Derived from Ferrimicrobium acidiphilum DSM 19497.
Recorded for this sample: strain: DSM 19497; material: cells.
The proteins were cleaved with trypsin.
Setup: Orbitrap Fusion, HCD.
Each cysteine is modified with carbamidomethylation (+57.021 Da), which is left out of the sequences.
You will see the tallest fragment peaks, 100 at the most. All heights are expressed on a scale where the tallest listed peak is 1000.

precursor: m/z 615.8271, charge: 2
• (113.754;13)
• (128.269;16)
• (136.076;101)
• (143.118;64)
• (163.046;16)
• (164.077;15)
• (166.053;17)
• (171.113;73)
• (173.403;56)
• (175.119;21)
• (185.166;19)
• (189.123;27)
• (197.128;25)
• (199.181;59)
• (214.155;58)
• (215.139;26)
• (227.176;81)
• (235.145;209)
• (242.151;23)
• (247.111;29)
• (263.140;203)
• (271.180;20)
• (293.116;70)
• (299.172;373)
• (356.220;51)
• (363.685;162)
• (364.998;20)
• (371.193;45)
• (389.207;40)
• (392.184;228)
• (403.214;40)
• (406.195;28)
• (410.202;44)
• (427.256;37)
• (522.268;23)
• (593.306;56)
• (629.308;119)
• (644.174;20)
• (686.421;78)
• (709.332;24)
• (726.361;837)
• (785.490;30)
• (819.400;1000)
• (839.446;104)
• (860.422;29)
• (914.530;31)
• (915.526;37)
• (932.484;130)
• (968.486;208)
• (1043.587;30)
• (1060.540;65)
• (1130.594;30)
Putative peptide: AVQIPEAAFER 99%
Elemental formula: C55H87N15O17
Calculated mass: 1229.6404 Da
Precursor mass error: -0.6 ppm
Explained intensity: 36%
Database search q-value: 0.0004
Source protein: Glutamine synthetase (glnA3, A0A0D8FSF7)
Taxon: Ferrimicrobium acidiphilum
Measured neutral mass: 1229.640 Da
Assignments: 143.118 a2, 171.113 b2, 175.119 y1, 271.180 a3, 299.172 b3, 410.202 y7++, 522.268 y4, 593.306 y5, 819.400 y7, 932.484 y8, 1060.540 y9
Apparently also in the isolation window: VYELPPEMPR (2+, m/z 615.81): 263.140 b2, 392.184 b3, 403.214 y3, 629.308 y5, 726.361 y6, 839.446 y7, 968.486 y8